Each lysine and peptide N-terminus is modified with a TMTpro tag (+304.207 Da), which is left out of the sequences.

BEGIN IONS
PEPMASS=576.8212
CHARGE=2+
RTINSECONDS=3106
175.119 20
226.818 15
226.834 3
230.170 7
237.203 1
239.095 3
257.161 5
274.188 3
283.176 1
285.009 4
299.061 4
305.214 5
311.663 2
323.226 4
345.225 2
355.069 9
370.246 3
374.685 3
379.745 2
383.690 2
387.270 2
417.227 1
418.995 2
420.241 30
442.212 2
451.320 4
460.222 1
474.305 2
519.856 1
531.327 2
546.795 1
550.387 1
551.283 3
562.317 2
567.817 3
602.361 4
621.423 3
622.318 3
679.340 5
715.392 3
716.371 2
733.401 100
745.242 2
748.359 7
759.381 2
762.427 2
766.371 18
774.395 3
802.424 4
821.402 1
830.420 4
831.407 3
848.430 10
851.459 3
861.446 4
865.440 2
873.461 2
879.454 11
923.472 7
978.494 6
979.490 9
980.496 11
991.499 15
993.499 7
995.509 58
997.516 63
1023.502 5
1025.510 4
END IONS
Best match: DMNTIVR (likely)
Interpreted peaks: y1+ 175.119 | y2-NH3+ 257.161 | y2+ 274.188 | whole tag 305.214 | y3-NH3+ 370.246 | y3+ 387.270 | b1+ 420.241 | MNTI internal 460.222 | b2+ 551.283 | precursor-H2O++ 567.817 | y5+ 602.361 | y6-H2O+ 715.392 | y6-NH3+ 716.371 | y6+ 733.401 | b4-H2O+ 748.359 | b4+ 766.371 | a5+ 851.459 | b5-H2O+ 861.446 | b5+ 879.454

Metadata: Protease for the digest: trypsin. Measurements were performed with Orbitrap Fusion Lumos as the instrument.